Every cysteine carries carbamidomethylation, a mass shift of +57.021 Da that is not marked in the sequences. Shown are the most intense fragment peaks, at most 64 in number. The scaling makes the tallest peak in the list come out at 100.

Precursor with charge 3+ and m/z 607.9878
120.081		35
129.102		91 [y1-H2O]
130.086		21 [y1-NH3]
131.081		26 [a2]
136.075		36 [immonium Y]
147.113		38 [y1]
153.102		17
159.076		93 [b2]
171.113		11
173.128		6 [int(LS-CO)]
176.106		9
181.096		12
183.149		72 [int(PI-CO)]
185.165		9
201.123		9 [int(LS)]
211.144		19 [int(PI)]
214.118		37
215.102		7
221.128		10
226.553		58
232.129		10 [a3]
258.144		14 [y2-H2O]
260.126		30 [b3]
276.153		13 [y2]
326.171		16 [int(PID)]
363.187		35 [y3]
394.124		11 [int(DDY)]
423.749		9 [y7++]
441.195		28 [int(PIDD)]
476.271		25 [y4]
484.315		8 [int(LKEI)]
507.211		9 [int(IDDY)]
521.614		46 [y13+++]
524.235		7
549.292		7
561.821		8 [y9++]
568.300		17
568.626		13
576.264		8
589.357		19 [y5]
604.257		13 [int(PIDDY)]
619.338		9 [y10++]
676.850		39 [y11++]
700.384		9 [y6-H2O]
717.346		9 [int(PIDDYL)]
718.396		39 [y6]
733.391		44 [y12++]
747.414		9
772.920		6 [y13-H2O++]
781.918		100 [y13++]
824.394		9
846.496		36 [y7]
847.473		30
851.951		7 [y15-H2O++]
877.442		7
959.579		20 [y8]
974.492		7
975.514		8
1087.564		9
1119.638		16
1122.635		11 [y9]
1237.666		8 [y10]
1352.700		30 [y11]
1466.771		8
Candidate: TGTPIDDYLKEILSEK - almost certain, 99%
Modifications: none; Formula: C81H132N18O29; Calculated mass: 1820.9408 Da; Cleavages seen: 14 of 15; From protein: Family 4 glycosyl hydrolase, alpha-galactosidase/6-phospho-beta-glucosidase (Ferpe_1126, H9UCI4); Neutral mass: 1820.942 Da; Residues the ladder does not order: T1-G2

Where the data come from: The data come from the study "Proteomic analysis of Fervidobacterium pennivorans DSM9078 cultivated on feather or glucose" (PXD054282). The sample comes from Fervidobacterium pennivorans DSM 9078. Sample details: strain: DSM 9078; genome: CP003260. Enzymatic digestion was performed using trypsin. Measurements were performed with Orbitrap Exploris 480 as the instrument.